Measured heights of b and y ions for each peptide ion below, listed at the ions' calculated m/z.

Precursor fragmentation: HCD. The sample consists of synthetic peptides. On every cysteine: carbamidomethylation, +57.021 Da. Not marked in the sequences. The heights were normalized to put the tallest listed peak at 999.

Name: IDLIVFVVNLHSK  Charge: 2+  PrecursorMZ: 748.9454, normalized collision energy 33
> 342.202; 999 (b3+)
> 943.536; 771 (y8+)
> 1042.604; 709 (y9+)
> 229.118; 307 (b2+)
> 796.468; 266 (y7+)
> 697.399; 243 (y6+)
> 371.204; 226 (y3+)
> 455.286; 196 (b4+)
> 598.331; 160 (y5+)
> 1155.688; 116 (y10+)
> 234.145; 89 (y2+)
> 147.113; 68 (y1+)
> 484.288; 60 (y4+)
> 554.355; 54 (b5+)
> 521.806; 42 (y9++)
> 472.272; 34 (y8++)
> 701.423; 30 (b6+)
> 578.348; 27 (y10++)
> 634.890; 27 (y11++)
> 692.403; 26 (y12++)
> 800.492; 21 (b7+)
> 1268.772; 19 (y11+)
> 1383.799; 14 (y12+)

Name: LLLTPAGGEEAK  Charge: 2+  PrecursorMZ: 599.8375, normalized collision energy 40
> 227.175; 999 (b2+)
> 758.368; 867 (y8+)
> 590.278; 354 (y6+)
> 147.113; 346 (y1+)
> 661.315; 253 (y7+)
> 379.688; 238 (y8++)
> 859.416; 211 (y9+)
> 218.150; 166 (y2+)
> 972.500; 127 (y10+)
> 340.259; 109 (b3+)
> 533.257; 90 (y5+)
> 347.193; 87 (y3+)
> 476.235; 70 (y4+)
> 441.307; 58 (b4+)
> 430.211; 26 (y9++)

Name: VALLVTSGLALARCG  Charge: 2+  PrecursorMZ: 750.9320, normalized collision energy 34
> 1005.515; 999 (y10+)
> 284.197; 654 (b3+)
> 1104.583; 563 (y11+)
> 904.467; 366 (y9+)
> 817.435; 281 (y8+)
> 171.113; 280 (b2+)
> 397.281; 263 (b4+)
> 647.329; 189 (y6+)
> 1217.667; 187 (y12+)
> 463.208; 136 (y4+)
> 576.292; 127 (y5+)
> 392.171; 97 (y3+)
> 760.413; 84 (y7+)
> 236.070; 45 (y2+)
> 1330.751; 44 (y13+)
> 1265.794; 27 (b13+)
> 496.349; 17 (b5+)

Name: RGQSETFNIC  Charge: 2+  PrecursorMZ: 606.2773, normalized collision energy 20
> 179.048; 999 (y1+)
> 1033.506; 936 (b9+)
> 920.422; 662 (b8+)
> 517.257; 338 (b9++)
> 460.715; 275 (b8++)
> 292.133; 272 (y2+)
> 806.379; 186 (b7+)
> 659.311; 120 (b6+)
> 558.263; 84 (b5+)
> 406.175; 62 (y3+)
> 403.693; 27 (b7++)
> 553.244; 24 (y4+)
> 342.188; 22 (b3+)
> 654.292; 21 (y5+)
> 429.220; 14 (b4+)

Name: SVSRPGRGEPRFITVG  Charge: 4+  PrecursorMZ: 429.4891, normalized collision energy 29
> 510.283; 999 (y14+++)
> 514.283; 658 (b14+++)
> 543.306; 216 (y15+++)
> 480.600; 215 (b13+++)
> 547.306; 100 (b15+++)
> 442.906; 85 (b12+++)
> 463.744; 67 (b9++)
> 187.108; 60 (b2+)
> 481.272; 60 (y13+++)
> 643.354; 50 (y12++)
> 175.108; 43 (y2+)
> 393.883; 38 (b11+++)
> 789.462; 16 (y7+)
> 399.222; 15 (b8++)
> 527.294; 14 (b5+)
> 720.397; 13 (b13++)

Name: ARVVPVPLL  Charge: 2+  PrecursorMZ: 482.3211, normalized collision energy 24
> 622.404; 999 (b6+)
> 342.239; 459 (y3+)
> 360.232; 424 (b7++)
> 832.540; 115 (b8+)
> 416.774; 61 (b8++)
> 426.282; 44 (b4+)
> 132.102; 42 (y1+)
> 311.705; 33 (b6++)
> 262.171; 21 (b5++)
> 245.186; 17 (y2+)
> 538.360; 16 (y5+)
> 523.335; 6 (b5+)
> 637.428; 2 (y6+)
> 441.307; 1 (y4+)
> 228.146; 1 (b2+)

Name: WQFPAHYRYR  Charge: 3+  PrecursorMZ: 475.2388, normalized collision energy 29
> 555.286; 999 (y8++)
> 481.751; 588 (y7++)
> 619.315; 416 (y9++)
> 315.145; 92 (b2+)
> 630.303; 74 (b5+)
> 175.119; 54 (y1+)
> 397.706; 39 (y5++)
> 433.225; 35 (y6++)
> 338.182; 13 (y2+)
> 962.495; 12 (y7+)
> 794.406; 11 (y5+)
> 657.347; 8 (y4+)

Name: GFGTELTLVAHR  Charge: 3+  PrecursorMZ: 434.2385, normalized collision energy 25
> 548.809; 999 (y10++)
> 696.415; 461 (y6+)
> 482.283; 444 (y4+)
> 383.215; 394 (y3+)
> 595.367; 339 (y5+)
> 205.097; 280 (b2+)
> 809.499; 160 (y7+)
> 175.119; 134 (y1+)
> 469.775; 133 (y8++)
> 405.253; 125 (y7++)
> 312.178; 122 (y2+)
> 520.298; 104 (y9++)
> 241.645; 57 (y4++)
> 938.542; 52 (y8+)
> 348.711; 51 (y6++)
> 262.119; 39 (b3+)
> 298.187; 29 (y5++)
> 192.111; 19 (y3++)
> 363.166; 15 (b4+)
> 622.343; 7 (y11++)
> 156.593; 5 (y2++)

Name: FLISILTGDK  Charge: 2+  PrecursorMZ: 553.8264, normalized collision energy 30
> 846.493; 999 (y8+)
> 261.160; 702 (b2+)
> 733.409; 683 (y7+)
> 533.293; 185 (y5+)
> 420.209; 164 (y4+)
> 646.377; 116 (y6+)
> 959.577; 89 (y9+)
> 319.161; 75 (y3+)
> 147.113; 61 (y1+)
> 374.244; 43 (b3+)
> 423.750; 18 (y8++)